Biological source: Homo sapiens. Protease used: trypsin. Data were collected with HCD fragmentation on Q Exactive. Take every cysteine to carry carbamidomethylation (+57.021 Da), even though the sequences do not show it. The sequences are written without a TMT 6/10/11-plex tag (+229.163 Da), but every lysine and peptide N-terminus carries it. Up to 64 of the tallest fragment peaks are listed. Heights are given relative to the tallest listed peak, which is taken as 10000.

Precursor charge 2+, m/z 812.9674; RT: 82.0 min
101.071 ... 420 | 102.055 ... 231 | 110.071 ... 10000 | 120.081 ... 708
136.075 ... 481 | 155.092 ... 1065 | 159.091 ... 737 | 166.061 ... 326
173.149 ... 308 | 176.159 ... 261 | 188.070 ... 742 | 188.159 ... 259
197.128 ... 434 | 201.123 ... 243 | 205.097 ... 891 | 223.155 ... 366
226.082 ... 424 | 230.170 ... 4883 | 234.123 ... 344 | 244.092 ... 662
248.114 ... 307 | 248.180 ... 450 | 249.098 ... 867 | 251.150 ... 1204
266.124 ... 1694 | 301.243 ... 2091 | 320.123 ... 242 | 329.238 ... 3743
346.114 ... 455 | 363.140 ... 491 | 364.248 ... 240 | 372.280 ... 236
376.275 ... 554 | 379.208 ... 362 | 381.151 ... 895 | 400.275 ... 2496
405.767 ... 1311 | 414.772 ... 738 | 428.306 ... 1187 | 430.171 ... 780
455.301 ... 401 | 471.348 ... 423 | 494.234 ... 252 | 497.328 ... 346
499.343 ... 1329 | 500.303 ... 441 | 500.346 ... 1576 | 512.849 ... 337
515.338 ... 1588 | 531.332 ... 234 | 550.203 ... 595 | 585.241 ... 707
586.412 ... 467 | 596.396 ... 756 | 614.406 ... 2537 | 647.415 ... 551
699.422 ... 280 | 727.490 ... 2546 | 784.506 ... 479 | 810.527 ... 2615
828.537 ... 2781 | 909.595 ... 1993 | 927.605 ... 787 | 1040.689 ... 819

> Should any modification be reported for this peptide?
No, there is none to report.

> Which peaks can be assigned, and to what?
{"y1": 205.097, "y2": 320.123, "y4": 585.241, "b1": 329.238, "b2": 428.306, "b3": 515.338, "b4": 614.406, "b5": 727.490, "b6": 828.537, "b7": 927.605, "b8": 1040.689, "y3-H2O": 430.171, "b3-H2O": 497.328, "b4-H2O": 596.396, "b6-H2O": 810.527, "b7-H2O": 909.595, "a1": 301.243, "a4": 586.412, "int. TV": 201.123, "int. LH-CO": 223.155, "int. QD": 244.092, "int. LH": 251.150, "int. HQ": 266.124, "int. LHQ": 379.208, "int. HQD": 381.151, "int. LHQD": 494.234, "immonium Q": 101.071, "immonium H": 110.071, "immonium W": 159.091, "whole tag": 230.170}

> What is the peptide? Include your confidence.
VVSVLTVLHQDW
Estimated confidence: almost certain

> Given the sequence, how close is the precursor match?
The mass error is +0.9 ppm, as the calculated m/z is 812.9666.

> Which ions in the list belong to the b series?
b1, b2, b3, b4, b5, b6, b7 and b8.